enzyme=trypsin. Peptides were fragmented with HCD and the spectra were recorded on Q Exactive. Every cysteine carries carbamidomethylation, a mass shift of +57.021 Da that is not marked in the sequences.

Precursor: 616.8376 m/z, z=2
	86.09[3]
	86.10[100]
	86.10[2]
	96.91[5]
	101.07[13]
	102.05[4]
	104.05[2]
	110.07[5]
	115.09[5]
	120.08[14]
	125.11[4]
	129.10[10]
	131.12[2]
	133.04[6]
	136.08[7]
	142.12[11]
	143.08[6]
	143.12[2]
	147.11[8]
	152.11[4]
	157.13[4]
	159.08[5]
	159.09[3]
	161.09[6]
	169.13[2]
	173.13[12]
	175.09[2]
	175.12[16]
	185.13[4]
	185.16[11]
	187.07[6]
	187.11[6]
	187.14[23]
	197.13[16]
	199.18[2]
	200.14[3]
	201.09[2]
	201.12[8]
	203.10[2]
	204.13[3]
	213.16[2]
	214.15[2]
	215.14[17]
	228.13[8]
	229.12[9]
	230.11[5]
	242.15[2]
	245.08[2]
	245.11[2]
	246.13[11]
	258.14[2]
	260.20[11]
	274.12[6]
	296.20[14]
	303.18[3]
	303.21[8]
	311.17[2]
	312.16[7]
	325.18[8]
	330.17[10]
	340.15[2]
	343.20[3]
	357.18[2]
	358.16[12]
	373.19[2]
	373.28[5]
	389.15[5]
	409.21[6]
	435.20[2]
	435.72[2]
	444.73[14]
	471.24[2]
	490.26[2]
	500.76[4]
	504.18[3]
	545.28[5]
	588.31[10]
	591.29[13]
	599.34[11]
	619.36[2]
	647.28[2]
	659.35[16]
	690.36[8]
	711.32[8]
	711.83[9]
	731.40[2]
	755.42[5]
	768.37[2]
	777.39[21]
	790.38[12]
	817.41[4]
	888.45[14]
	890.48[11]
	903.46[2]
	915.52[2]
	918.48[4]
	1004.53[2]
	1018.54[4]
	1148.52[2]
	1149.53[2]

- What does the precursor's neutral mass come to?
  It comes to 1231.661 Da, via (m/z − 1.00728) × 2.

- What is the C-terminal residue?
  R, arginine.

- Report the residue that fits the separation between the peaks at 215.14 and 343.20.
  The difference is 128.06, which corresponds to glutamine (Q), residue mass 128.06.

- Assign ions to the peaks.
  immonium L/I 86.10; immonium Q 101.07; immonium E 102.05; immonium M 104.05; y1 175.12; a2 187.14; b2-H2O 197.13; b2 215.14; b3-H2O 325.18; b3 343.20; y3 435.20; y9-H2O++ 500.76; y5 591.29; y6 690.36; y7 777.39; y8 890.48; y9 1018.54

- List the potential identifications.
  LTQLSVGVMER (0.99)

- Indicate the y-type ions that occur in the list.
  y1, y3, y5, y6, y7, y8 and y9.

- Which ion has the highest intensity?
  The annotation at m/z 86.10 is immonium L/I, which stands for the immonium ion of leucine or isoleucine.

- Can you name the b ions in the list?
  b2 and b3.

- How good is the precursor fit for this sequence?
  +1.0 ppm, based on a calculated m/z of 616.8370.